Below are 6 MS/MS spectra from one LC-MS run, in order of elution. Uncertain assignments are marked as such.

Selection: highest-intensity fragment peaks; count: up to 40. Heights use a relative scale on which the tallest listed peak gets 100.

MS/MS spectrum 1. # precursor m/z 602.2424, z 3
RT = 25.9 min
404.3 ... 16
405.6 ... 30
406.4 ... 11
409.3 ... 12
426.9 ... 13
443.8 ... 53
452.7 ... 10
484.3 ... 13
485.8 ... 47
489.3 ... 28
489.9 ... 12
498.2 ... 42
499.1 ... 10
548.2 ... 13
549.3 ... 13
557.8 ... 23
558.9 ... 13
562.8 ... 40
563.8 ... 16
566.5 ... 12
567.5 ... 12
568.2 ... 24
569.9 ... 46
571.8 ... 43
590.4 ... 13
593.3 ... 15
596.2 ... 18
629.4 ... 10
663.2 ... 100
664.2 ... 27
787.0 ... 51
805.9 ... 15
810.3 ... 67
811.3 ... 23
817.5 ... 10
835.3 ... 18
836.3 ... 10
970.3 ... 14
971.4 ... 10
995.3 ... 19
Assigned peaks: 548.2 (y6); 663.2 (y7); 810.3 (y8); 405.6 (y8^2+); 970.3 (y9); 485.8 (y9^2+); 787.0 (y14^2+); 835.3 (b7); 995.3 (b8); 498.2 (b8^2+); 571.8 (b9^2+); 629.4 (b10^2+); 489.3 (b8-18^2+); 562.8 (b9-18^2+ or y15-18^3+); 596.2 (parent-18^3+); 664.2 (y7 M+1); 811.3 (y8 M+1); 836.3 (b7 M+1); 971.4 (y9 M+1)
Putative IDs:
#1 TMGHC(cam)TFC(cam)FN(deam)GGDTAK, good, 85%
Matched intensity: 63%

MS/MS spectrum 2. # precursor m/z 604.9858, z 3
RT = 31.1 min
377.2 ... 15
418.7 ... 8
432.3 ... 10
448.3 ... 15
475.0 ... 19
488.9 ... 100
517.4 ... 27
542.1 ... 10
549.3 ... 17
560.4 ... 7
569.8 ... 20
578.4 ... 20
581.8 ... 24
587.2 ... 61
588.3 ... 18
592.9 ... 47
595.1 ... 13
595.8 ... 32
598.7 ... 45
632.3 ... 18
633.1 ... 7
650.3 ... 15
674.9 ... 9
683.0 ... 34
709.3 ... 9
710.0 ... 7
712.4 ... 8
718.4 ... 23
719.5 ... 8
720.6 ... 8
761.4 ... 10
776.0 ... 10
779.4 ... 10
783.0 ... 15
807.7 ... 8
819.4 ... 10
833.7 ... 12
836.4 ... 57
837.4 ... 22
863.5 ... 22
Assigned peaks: 377.2 (y3); 448.3 (y4); 549.3 (y5); 650.3 (y6); 779.4 (y7); 836.4 (y8); 418.7 (y8^2+); 863.5 (b8); 432.3 (b8^2+); 488.9 (b9^2+); 517.4 (b10^2+); 581.8 (b11^2+); 683.0 (b13^2+); 718.4 (b14^2+); 783.0 (b15^2+); 833.7 (b16^2+); 819.4 (y8-17); 709.3 (b14-18^2+); 598.7 (parent-18^3+); 837.4 (y8 M+1)
Putative IDs:
#1 VAHEIAELLGETTAETK via the M+1 peak, firm, 99%
Matched intensity: 59%

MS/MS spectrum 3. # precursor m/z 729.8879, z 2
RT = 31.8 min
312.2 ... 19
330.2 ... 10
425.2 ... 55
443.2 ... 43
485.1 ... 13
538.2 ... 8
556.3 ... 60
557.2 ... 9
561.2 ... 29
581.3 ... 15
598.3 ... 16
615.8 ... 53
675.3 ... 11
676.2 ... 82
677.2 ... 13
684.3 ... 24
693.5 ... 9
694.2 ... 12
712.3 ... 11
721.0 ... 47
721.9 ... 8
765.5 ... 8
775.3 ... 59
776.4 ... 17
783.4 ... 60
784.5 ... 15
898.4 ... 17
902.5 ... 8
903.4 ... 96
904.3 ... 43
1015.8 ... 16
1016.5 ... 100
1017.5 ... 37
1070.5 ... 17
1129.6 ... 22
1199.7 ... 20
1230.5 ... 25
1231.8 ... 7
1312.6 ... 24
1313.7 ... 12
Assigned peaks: 561.2 (y5); 676.2 (y6); 775.3 (y7); 903.4 (y8); 1016.5 (y9); 1129.6 (y10); 1230.5 (y11); 615.8 (y11^2+); 330.2 (b3); 443.2 (b4); 556.3 (b5); 684.3 (b6); 783.4 (b7); 898.4 (b8); 1070.5 (b10); 1199.7 (b11); 1312.6 (b12); 312.2 (b3-18); 425.2 (b4-18); 538.2 (b5-18); 765.5 (b7-18); 721.0 (parent-18^2+); 557.2 (b5 M+1); 677.2 (y6 M+1); 776.4 (y7 M+1); 784.5 (b7 M+1); 904.3 (y8 M+1); 1017.5 (y9 M+1); 1313.7 (b12 M+1)
Putative IDs:
#1 DITIIQVDN(deam)GELK, good, 95%
Matched intensity: 89%

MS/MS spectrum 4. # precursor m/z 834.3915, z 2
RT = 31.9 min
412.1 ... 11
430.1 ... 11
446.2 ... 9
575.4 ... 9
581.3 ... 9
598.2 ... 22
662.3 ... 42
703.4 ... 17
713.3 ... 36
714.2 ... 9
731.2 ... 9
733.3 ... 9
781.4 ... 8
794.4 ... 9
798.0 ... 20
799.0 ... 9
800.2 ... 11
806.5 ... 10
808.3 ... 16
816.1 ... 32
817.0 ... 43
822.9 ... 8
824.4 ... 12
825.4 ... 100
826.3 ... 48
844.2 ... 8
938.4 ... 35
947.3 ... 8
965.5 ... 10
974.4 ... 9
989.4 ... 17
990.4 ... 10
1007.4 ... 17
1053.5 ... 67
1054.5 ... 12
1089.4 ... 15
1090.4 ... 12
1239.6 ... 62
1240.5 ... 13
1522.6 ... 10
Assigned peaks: 703.4 (y6); 816.1 (y7); 974.4 (y9); 1089.4 (y10); 713.3 (y13^2+); 781.4 (b7); 965.5 (b9); 947.3 (b9-18); 825.4 (parent-18^2+); 1090.4 (y10 M+1)
Putative IDs:
#1 DQSTFDSALGELQQ(deam)K, speculative, 30%
#2 DQSTFDSALGELQ(deam)QK, speculative, 30%
These differ only in where the modification sits.

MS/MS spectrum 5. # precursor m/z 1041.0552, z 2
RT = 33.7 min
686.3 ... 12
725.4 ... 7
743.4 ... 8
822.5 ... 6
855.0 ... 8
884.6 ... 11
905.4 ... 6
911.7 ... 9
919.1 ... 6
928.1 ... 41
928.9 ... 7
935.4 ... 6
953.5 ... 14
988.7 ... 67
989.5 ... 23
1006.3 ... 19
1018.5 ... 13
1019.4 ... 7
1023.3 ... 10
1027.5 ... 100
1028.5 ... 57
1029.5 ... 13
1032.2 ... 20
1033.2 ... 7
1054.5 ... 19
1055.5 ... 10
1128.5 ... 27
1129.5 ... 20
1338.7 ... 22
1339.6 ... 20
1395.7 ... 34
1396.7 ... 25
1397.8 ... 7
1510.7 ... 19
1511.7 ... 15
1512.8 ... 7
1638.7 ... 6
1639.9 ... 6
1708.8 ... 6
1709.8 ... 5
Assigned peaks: 1027.5 (y9); 1128.5 (y10); 1338.7 (y12); 1395.7 (y13); 1510.7 (y14); 1638.7 (y16); 884.6 (y17^2+); 928.1 (y18^2+); 686.3 (b7); 743.4 (b8); 953.5 (b10); 1054.5 (b11); 1708.8 (b17); 919.1 (y18-18^2+); 725.4 (b8-18); 822.5 (b9-18); 935.4 (b10-18); 1032.2 (parent-18^2+); 1028.5 (y9 M+1); 1055.5 (b11 M+1); 1129.5 (y10 M+1); 1339.6 (y12 M+1); 1396.7 (y13 M+1); 1511.7 (y14 M+1); 1639.9 (y16 M+1); 1709.8 (b17 M+1)
Putative IDs:
#1 IISEGAN(deam)GPLTPEADEILIK, good, 90%
Matched intensity: 72%

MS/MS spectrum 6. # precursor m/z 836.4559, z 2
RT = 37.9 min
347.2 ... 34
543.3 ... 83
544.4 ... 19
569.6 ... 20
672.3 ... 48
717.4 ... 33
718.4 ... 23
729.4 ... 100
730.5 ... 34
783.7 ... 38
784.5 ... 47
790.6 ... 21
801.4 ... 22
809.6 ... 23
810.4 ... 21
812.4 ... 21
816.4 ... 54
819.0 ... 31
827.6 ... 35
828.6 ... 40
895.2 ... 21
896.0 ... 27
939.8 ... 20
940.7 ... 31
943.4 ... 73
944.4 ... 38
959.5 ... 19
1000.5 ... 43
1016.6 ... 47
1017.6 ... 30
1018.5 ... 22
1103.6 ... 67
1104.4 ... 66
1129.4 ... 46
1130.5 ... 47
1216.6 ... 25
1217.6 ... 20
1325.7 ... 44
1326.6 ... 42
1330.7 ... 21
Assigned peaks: 347.2 (y3); 543.3 (y5); 672.3 (y6); 729.4 (y7); 828.6 (y8); 959.5 (y9); 1016.6 (y10); 1103.6 (y11); 1216.6 (y12); 943.4 (b10); 1000.5 (b11); 1129.4 (b12); 1325.7 (b14); 827.6 (parent-18^2+); 544.4 (y5 M+1); 730.5 (y7 M+1); 944.4 (b10 M+1); 1017.6 (y10 M+1); 1217.6 (y12 M+1); 1326.6 (b14 M+1)
Putative IDs:
#1 N(deam)AGVLLSGMVGEPVSIK, good, 85%
Matched intensity: 59%

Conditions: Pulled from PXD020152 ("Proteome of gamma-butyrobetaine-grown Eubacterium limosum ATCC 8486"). The material is from Eubacterium limosum. Sample conditions: strain: ATCC 8486; genome: CP019962.1; material: cells; treatment: gamma-butyrobetaine as growth substrate; dose: 50 mM; medium: defined anaerobic low salt medium. The proteins were cleaved with trypsin. What were the spectra measured on? Orbitrap Fusion. Expect fragment mass errors of up to 0.5 m/z.